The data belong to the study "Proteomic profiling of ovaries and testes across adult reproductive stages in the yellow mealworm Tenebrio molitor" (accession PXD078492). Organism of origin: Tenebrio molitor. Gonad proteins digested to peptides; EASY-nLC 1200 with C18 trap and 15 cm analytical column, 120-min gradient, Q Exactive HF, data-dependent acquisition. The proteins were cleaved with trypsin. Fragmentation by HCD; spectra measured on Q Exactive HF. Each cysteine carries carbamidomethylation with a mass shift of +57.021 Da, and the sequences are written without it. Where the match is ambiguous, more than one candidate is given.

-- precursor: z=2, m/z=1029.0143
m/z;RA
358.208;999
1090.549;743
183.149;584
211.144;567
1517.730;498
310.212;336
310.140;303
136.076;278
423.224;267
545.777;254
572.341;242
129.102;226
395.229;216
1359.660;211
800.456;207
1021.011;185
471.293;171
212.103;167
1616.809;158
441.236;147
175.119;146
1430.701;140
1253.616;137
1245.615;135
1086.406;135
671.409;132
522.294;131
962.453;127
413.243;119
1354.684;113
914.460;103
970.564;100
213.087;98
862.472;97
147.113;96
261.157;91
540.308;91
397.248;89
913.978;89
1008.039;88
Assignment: ETPIVSANCDAVEVTLPNK
Confidence: confident, 99%
Mods: only the fixed ones; Chemical formula: C87H145N23O32S; Calculated monoisotopic mass: 2056.0147 Da; Intensity explained: 71%; Backbone bonds with an ion: 14 of 18; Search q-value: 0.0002; Protein match: Uncharacterized protein (GEV33_012393, A0A8J6L939); Position in protein: 1040-1058; Organism: Tenebrio molitor; Precursor neutral mass: 2056.014 Da
Labelled peaks:
- 147.113: y1
- 261.157: y2
- 358.208: y3
- 471.293: y4
- 572.341: y5
- 671.409: y6
- 800.456: y7
- 970.564: y9
- 1245.615: y11
- 1359.660: y12
- 1430.701: y13
- 1517.730: y14
- 1616.809: y15
- 913.978: y17^2+
- 441.236: b4
- 540.308: b5
- 129.102: y1-H2O
- 213.087: b2-H2O
- 310.140: b3-H2O
- 423.224: b4-H2O
- 522.294: b5-H2O
- 413.243: a4
- 183.149: int(PI-CO)
- 211.144: int(PI)
- 212.103: int(PN)
- 310.212: int(PIV)
- 397.248: int(PIVS)